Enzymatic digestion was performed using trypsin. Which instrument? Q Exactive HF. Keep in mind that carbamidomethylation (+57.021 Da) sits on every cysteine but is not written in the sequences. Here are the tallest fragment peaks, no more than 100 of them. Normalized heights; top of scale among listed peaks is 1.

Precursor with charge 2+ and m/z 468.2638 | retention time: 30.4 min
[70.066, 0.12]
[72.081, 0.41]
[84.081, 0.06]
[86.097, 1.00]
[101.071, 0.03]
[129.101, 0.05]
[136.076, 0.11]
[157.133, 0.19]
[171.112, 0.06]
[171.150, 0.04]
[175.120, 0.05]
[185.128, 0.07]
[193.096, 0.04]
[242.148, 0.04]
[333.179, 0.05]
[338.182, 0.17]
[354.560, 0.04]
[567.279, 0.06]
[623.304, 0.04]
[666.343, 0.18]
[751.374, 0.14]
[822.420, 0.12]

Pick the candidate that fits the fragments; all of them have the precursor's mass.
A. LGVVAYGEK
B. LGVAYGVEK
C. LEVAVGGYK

A; LGVVAYGEK. Count the b and y ions that match: 5 for A, 3 for B and 1 for C.

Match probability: 99%
Peak identities:
- 72.081: immonium V
- 84.081: immonium K-NH3
- 86.097: immonium L/I
- 129.101: y1-H2O
- 136.076: immonium Y
- 171.112: b2
- 333.179: y3
- 567.279: y5
- 666.343: y6
- 822.420: y8